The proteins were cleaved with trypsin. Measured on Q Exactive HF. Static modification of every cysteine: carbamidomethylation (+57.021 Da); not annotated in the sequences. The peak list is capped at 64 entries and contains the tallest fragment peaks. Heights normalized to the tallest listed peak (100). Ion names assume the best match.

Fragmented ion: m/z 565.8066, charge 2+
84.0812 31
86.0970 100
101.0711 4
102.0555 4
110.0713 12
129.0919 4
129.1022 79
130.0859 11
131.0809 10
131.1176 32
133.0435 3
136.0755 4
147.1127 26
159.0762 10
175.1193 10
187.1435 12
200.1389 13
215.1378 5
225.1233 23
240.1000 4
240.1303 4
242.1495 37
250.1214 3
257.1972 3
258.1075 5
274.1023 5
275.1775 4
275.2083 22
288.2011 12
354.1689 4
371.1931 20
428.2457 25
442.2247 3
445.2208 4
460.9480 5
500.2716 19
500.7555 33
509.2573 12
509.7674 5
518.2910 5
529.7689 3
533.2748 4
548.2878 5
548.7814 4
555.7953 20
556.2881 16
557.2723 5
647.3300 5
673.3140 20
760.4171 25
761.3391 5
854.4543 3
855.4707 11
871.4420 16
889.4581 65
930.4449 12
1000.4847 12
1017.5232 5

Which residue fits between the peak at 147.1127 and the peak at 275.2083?
The gap is 128.0956, which matches lysine (K), residue mass 128.0950.

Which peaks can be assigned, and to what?
147.1127 [y1 +K], 275.2083 [y2 +K], 518.2910 [y4 +QD], 647.3300 [y5 +E], 760.4171 [y6 +L], 889.4581 [y7 +E], 1017.5232 [y8 +Q], 509.2573 [y8++], 242.1495 [b2 +IQ], 371.1931 [b3 +E], 129.1022 [y1-H2O], 130.0859 [y1-NH3], 257.1972 [y2-H2O], 871.4420 [y7-H2O], 1000.4847 [y8-NH3], 500.7555 [y8-NH3++], 225.1233 [b2-NH3], 354.1689 [b3-NH3], 258.1075 [int QE], 84.0812 [imm. K-NH3], 86.0970 [imm. L/I], 101.0711 [imm. Q], 102.0555 [imm. E]

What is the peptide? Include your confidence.
#1 IQELEQDKK (0.99)

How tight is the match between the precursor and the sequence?
Taking 565.8062 as the calculated m/z, the error equals +0.7 ppm.

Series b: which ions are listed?
b2 and b3.

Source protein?
Rab-GAP TBC domain-containing protein (A0A7M7H617), residues 578 to 586 (not unique: other genes encoding it, 8).